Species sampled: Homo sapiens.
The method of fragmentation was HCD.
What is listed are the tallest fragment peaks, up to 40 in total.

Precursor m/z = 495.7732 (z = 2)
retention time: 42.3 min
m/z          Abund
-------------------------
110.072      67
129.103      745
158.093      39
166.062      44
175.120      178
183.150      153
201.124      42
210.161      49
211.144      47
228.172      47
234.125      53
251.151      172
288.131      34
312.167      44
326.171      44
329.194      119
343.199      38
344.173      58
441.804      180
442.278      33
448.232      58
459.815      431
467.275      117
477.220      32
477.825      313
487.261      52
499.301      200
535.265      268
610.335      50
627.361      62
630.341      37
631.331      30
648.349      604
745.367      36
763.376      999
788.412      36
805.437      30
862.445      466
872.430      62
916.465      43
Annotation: 175.120 (y1 +R); 448.232 (y3 +SW); 535.265 (y4 +S); 648.349 (y5 +L); 763.376 (y6 +D); 862.445 (y7 +V); 228.172 (b2 +KV); 343.199 (b3 +D); 158.093 (y1-NH3); 344.173 (y2-NH3); 745.367 (y6-H2O); 210.161 (b2-H2O); 211.144 (b2-NH3); 326.171 (b3-NH3); 487.261 (parent-NH3++); 201.124 (int. LS)
Putative IDs:
1) KVDLSSWR | 99%
Chemical formula: C44H71N13O13; Bond coverage: 6 of 7; Protein match: Guanine nucleotide-binding protein-like 1 (GNL1, P36915); Organism: Homo sapiens